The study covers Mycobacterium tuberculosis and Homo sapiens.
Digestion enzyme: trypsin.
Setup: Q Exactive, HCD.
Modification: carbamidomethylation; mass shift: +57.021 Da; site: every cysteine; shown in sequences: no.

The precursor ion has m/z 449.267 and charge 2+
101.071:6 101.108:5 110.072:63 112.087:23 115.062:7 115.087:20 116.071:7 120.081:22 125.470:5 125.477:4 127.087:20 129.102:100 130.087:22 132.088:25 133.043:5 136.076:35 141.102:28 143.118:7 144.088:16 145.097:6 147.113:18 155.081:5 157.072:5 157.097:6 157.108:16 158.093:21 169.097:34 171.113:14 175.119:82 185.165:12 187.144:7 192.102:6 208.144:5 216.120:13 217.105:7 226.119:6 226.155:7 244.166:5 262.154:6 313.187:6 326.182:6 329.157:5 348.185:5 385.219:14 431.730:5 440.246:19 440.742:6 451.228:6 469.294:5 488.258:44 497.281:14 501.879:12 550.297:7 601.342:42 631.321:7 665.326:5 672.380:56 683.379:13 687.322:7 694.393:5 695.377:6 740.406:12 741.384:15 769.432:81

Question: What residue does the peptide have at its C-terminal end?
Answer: Arginine, written R.

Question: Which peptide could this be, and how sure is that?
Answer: KPALGAANR
Certainty: 99%
Not ruled out: -

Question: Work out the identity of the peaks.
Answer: [(101.108, "a1"), (112.087, "immonium R-NH3"), (157.108, "y1-H2O"), (158.093, "y1-NH3"), (175.119, "y1"), (208.144, "b2-H2O"), (216.120, "y4(2+)"), (226.155, "b2"), (313.187, "internal-ALGA"), (385.219, "y8(2+)"), (488.258, "y5"), (601.342, "y6"), (672.380, "y7"), (769.432, "y8")]

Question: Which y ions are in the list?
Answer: y1, y4, y5, y6, y7 and y8.

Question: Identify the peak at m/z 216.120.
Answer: At m/z 216.120: y4(2+), corresponding to the last 4 residues (AANR), charge 2+.

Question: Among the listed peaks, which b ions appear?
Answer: b2.